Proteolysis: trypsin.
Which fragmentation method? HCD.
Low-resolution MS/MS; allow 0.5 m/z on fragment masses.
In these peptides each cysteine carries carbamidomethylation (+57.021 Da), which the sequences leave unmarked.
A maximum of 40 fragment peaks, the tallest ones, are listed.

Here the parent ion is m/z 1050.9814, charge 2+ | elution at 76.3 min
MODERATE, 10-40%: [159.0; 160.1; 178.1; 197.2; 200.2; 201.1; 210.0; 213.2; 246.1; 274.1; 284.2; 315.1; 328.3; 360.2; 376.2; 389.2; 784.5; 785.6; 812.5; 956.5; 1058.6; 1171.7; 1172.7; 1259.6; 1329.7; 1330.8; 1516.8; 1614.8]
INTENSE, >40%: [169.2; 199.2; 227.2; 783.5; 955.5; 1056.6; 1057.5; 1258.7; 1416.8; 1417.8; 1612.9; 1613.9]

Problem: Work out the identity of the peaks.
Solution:
mz,ion
199.2,a2
227.2,b2
246.1,y2
783.5,y6
784.5,y6 isotope
955.5,y8
956.5,y8 isotope
1056.6,y9
1057.5,y9 isotope
1171.7,y10
1172.7,y10 isotope
1258.7,y11
1259.6,y11 isotope
1329.7,y12
1416.8,y13
1417.8,y13 isotope
1612.9,y15
1613.9,y15 isotope

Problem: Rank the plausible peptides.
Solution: LIFDPVSASDTGDFTCEAR
Certainty: high, 99%